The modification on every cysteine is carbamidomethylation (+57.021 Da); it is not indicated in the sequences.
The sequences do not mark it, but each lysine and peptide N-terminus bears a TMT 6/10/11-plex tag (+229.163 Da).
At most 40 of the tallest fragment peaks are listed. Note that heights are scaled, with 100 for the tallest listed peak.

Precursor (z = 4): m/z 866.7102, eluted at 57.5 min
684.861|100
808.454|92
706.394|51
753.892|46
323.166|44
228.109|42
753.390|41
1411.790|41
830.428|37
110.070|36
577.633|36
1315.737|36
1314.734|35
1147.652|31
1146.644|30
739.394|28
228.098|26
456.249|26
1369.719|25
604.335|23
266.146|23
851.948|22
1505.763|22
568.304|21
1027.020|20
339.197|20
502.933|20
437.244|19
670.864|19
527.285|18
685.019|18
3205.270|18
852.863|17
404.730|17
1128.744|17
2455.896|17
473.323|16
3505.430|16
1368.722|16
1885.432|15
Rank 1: TKYSEATEHPGAPPQPPAPLQPALAPPSR (90%)
Modifications: only the fixed ones | Elemental formula: C151[13C]8H249N39[15N]2O45 | Theoretical neutral mass: 3462.8665 Da | Backbone bonds with an ion: 10 of 28 | Termini: one end was not made by the enzyme
Annotated peaks: 110.07 imm H; 266.15 int APP; 323.17 int PPQ; 339.20 int PLQ; 404.73 y(8)^2; 456.25 y(4); 527.29 y(5); 577.63 b(12)^3; 604.34 int PPAPLQ; 684.86 b(8)^2; 685.02 b(15)^3; 706.39 y(14)^2; 753.39 b(9)^2; 753.89 b(9)^2 isotope; 808.45 y(8); 830.43 b(11)^2; 1027.02 b(15)^2; 1146.64 y(11); 1147.65 y(11) isotope; 1314.73 y(13); 1315.74 y(13) isotope; 1368.72 b(8); 1369.72 b(8) isotope; 1411.79 y(14); 1505.76 b(9)

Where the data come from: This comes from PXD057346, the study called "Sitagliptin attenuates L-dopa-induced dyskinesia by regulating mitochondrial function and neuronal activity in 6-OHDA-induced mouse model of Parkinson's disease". Sample from Mus musculus. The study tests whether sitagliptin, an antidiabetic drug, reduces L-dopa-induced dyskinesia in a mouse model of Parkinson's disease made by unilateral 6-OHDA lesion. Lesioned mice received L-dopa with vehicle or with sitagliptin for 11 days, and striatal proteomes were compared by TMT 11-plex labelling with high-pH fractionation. Conditions of this sample: run type: fraction series; material: striatum; mixed conditions: vehicle + L-dopa and sitagliptin + L-dopa; fraction: fraction 05. Protease: trypsin. Mass spectrometer: Orbitrap Exploris 240. Fragmentation method: HCD.